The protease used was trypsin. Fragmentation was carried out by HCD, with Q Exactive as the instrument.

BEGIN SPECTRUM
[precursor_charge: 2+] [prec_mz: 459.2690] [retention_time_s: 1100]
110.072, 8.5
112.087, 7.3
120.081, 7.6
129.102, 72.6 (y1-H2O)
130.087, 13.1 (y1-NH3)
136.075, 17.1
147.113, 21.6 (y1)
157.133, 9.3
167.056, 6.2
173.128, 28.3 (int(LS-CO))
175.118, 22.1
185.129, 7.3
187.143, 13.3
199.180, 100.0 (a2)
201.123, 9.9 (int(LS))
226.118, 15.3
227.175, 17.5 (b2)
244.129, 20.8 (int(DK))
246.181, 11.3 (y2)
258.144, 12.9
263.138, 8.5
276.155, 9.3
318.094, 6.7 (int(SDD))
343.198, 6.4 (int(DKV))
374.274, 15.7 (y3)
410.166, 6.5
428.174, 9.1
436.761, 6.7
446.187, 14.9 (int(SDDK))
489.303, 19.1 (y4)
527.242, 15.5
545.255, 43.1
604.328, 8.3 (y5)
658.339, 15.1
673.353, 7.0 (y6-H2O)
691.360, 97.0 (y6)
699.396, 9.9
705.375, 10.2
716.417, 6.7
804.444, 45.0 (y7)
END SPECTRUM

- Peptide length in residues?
  8 amino acid residues.

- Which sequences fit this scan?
  ILSDDKVK 99%

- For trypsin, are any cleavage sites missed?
  1 skipped, after K6.